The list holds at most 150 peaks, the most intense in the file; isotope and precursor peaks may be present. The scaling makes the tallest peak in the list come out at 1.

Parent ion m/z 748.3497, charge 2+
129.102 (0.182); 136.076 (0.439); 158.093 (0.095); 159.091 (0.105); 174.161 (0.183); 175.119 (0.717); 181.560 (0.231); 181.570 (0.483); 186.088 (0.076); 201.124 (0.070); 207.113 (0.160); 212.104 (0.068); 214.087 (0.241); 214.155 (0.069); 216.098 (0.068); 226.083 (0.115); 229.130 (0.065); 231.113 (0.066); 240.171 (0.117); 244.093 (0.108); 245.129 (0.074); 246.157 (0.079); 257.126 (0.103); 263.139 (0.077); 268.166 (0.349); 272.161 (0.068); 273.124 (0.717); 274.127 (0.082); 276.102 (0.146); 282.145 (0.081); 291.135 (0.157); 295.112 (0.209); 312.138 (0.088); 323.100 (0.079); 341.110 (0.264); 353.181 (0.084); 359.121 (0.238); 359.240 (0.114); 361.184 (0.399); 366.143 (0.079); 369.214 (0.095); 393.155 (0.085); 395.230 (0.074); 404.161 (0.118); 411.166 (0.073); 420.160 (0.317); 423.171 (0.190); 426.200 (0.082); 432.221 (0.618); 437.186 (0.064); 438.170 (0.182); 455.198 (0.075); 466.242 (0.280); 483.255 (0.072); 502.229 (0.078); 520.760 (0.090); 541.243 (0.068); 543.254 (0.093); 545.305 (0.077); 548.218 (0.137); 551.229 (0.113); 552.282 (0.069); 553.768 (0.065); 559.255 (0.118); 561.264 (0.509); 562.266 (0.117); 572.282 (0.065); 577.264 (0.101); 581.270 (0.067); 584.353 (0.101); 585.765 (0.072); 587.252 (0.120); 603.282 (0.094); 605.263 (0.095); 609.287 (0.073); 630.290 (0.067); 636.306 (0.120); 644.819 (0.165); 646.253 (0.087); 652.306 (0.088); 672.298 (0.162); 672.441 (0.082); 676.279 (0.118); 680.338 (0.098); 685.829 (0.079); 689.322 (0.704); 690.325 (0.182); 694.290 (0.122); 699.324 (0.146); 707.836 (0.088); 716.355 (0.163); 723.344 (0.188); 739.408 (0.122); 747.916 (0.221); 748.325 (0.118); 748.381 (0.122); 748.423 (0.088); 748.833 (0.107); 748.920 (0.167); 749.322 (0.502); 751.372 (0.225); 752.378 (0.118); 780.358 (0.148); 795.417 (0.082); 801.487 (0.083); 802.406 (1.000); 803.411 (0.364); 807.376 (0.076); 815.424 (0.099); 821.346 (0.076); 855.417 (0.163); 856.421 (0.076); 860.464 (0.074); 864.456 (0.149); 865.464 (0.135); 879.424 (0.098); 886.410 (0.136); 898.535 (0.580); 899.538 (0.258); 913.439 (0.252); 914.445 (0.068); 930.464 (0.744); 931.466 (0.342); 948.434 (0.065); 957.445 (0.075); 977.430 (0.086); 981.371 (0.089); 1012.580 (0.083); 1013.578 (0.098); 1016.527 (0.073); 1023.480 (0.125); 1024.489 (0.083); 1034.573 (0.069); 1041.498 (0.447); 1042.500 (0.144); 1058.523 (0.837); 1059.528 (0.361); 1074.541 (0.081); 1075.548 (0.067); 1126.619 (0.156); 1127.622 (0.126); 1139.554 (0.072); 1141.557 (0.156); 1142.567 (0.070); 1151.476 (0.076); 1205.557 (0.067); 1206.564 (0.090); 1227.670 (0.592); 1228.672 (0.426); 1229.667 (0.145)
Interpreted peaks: 175.119 [y1], 361.184 [y3], 432.221 [y4], 561.264 [y5], 689.322 [y6], 802.406 [y7], 930.464 [y8], 1058.523 [y9], 1205.557 [y10], 603.282 [y10++], 291.135 [b2], 438.170 [b3], 694.290 [b5], 807.376 [b6], 158.093 [y1-NH3], 543.254 [y5-H2O], 672.298 [y6-NH3], 913.439 [y8-NH3], 1041.498 [y9-NH3], 520.760 [y9-H2O++], 1141.557 [y10-CH4SO], 273.124 [b2-H2O], 420.160 [b3-H2O], 502.229 [b4-CH4SO], 548.218 [b4-H2O], 630.290 [b5-CH4SO], 676.279 [b5-H2O], 263.139 [a2], 229.130 [internal QQ-CO], 257.126 [internal QQ], 276.102 [internal M(ox)Q], 295.112 [internal FM(ox)], 404.161 [internal M(ox)QQ], 423.171 [internal FM(ox)Q], 551.229 [internal FM(ox)QQ], 274.127 [b2-H2O isotope], 562.266 [y5 isotope], 690.325 [y6 isotope], 803.411 [y7 isotope], 914.445 [y8-NH3 isotope], 931.466 [y8 isotope], 1042.500 [y9-NH3 isotope], 1059.528 [y9 isotope], 1142.567 [y10-CH4SO isotope], 1206.564 [y10 isotope]
Best candidate: (ac)-TFM(ox)QQLQEAGER
P(correct): 0.99
Calculated monoisotopic mass: 1494.6773 Da
Intensity explained: 45%
Protein: Very-long-chain 3-oxoacyl-CoA reductase (IFA38, P38286)
Residues: 2-13
Order taken from the database: T1-F2, G10-E11

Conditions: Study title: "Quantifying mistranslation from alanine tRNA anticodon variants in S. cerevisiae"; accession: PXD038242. The sample material stems from Saccharomyces cerevisiae. Sample details: material: cells; medium: medium lacking leucine and uracil. Protease for the digest: trypsin. Measured on Orbitrap Eclipse (HCD).